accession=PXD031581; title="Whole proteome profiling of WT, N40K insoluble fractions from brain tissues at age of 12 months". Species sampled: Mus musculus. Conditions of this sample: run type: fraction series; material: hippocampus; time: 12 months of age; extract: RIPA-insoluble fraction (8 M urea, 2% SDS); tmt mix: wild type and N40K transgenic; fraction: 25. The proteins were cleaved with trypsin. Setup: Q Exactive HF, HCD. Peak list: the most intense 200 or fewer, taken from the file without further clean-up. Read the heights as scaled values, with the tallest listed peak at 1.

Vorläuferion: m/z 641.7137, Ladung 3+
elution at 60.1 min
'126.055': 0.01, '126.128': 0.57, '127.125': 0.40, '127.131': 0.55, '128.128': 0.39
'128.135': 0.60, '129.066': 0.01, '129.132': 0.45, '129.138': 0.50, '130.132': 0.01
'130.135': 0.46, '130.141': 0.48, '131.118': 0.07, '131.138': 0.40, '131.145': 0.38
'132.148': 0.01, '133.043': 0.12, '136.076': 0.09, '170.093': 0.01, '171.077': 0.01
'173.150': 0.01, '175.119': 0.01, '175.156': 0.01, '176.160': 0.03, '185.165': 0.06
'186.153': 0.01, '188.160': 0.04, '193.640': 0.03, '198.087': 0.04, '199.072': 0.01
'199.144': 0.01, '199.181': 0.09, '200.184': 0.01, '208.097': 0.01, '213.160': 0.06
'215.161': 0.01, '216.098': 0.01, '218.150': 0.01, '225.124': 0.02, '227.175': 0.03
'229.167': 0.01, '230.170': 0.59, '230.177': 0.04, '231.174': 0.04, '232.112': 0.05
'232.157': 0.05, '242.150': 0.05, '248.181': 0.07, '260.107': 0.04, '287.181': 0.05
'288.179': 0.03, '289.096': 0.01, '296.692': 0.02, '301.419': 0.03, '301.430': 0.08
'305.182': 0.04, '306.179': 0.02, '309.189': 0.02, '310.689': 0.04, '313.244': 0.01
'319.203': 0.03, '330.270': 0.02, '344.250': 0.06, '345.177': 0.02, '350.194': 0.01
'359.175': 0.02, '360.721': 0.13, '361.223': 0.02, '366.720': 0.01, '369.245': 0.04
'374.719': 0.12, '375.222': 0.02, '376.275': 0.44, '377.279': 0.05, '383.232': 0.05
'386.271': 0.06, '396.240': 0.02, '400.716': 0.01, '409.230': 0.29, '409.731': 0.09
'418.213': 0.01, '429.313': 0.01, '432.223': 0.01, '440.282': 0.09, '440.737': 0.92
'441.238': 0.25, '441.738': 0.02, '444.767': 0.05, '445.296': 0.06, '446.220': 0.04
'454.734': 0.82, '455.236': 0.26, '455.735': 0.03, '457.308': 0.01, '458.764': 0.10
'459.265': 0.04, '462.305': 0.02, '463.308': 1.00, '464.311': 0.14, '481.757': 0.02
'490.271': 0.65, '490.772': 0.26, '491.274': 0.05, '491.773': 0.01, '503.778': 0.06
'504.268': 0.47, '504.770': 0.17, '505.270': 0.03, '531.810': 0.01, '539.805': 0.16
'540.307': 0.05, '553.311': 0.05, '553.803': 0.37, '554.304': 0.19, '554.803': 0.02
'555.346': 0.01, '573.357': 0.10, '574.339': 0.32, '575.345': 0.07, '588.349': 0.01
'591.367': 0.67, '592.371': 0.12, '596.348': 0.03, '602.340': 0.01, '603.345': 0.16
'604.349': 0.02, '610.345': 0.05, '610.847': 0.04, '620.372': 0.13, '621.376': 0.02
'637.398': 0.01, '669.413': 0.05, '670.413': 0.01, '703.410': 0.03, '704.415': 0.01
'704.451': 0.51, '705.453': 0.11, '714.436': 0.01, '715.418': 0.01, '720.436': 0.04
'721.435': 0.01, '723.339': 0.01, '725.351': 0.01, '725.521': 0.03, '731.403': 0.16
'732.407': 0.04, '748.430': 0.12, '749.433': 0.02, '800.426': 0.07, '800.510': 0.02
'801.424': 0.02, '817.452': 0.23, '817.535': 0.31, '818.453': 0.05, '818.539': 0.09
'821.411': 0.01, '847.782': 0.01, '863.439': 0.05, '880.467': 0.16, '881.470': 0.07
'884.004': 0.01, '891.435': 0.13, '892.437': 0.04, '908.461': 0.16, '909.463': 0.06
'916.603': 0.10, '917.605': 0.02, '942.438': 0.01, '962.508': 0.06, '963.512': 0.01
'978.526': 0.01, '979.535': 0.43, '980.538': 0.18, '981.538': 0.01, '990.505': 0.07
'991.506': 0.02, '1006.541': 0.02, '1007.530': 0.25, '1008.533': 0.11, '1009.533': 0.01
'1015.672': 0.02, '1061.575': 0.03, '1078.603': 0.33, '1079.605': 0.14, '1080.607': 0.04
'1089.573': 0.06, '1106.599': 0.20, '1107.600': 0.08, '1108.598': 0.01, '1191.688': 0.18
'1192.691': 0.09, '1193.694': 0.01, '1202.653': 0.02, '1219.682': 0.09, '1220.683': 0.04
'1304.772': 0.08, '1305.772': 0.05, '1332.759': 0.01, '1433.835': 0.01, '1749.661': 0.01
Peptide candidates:
* (+229.16)-RAYQC(+57.02)VVLLQSK(+229.16) [99%]
Modifications: a TMT 6/10/11-plex tag on the N-terminus, carbamidomethylation on C5 and a TMT 6/10/11-plex tag on K12
Monoisotopic mass: 1922.1177 Da
Mass error: +0.8 ppm
From protein: Arginine--tRNA ligase, cytoplasmic (Rars1, Q9D0I9)
Protein positions: 289-300
Taxon: Mus musculus
Observed mass: 1922.119 Da
Explained peaks: 126.128 reporter ion; 127.125 reporter ion; 127.131 reporter ion; 128.128 reporter ion; 128.135 reporter ion; 129.132 reporter ion; 129.138 reporter ion; 130.132 reporter ion; 130.135 reporter ion; 130.141 reporter ion; 131.138 reporter ion; 131.145 reporter ion; 132.148 reporter ion 13C; 133.043 immonium C(cam); 136.076 immonium Y; 185.165 internal-VL-CO; 193.640 b1 2+; 198.087 internal-QS-H2O; 199.144 internal-VV; 199.181 internal-LL-CO; 200.184 internal-LL-CO 13C; 213.160 internal-VL; 216.098 internal-QS; 227.175 internal-LL; 230.170 cleaved tag; 231.174 cleaved tag 13C; 232.112 internal-C(+57.02)V-CO; 232.157 y2 2+; 242.150 internal-LQ; 260.107 internal-C(+57.02)V; 287.181 y3-H2O 2+; 289.096 internal-QC(+57.02); 310.689 b3 2+; 359.175 internal-C(+57.02)VV; 374.719 b4 2+; 375.222 b4 2+ 13C; 376.275 y1; 377.279 y1 13C; 386.271 b1; 429.313 a2; 440.282 b2-NH3; 445.296 y2-H2O; 446.220 b5-NH3 2+; 454.734 b5 2+; 455.236 b5 2+ 13C; 455.735 b5 2+ 13C2; 457.308 b2; 463.308 y2; 464.311 y2 13C; 504.268 b6 2+; 504.770 b6 2+ 13C; 505.270 b6 2+ 13C2; 553.803 b7 2+; 554.304 b7 2+ 13C; 554.803 b7 2+ 13C2; 573.357 y3-H2O; 574.339 y3-NH3; 575.345 y3-NH3 13C; 588.349 y8 2+; 591.367 y3; 592.371 y3 13C; 603.345 b3-NH3; 604.349 b3-NH3 13C; 610.345 b8 2+; 610.847 b8 2+ 13C; 620.372 b3; 621.376 b3 13C; 704.451 y4; 705.453 y4 13C; 720.436 a4; 721.435 a4 13C; 731.403 b4-NH3; 732.407 b4-NH3 13C; 748.430 b4; 749.433 b4 13C; 800.510 y5-NH3; 817.535 y5; 818.539 y5 13C; 880.467 a5; 881.470 a5 13C; 891.435 b5-NH3; 892.437 b5-NH3 13C; 908.461 b5; 909.463 b5 13C; 916.603 y6; 917.605 y6 13C; 979.535 a6; 980.538 a6 13C; 981.538 a6 13C2; 990.505 b6-NH3; 991.506 b6-NH3 13C; 1007.530 b6; 1008.533 b6 13C; 1009.533 b6 13C2; 1015.672 y7; 1078.603 a7; 1079.605 a7 13C; 1080.607 a7 13C2; 1089.573 b7-NH3; 1106.599 b7; 1107.600 b7 13C; 1108.598 b7 13C2; 1191.688 a8; 1192.691 a8 13C; 1193.694 a8 13C2; 1202.653 b8-NH3; 1219.682 b8; 1220.683 b8 13C; 1304.772 a9; 1305.772 a9 13C; 1332.759 b9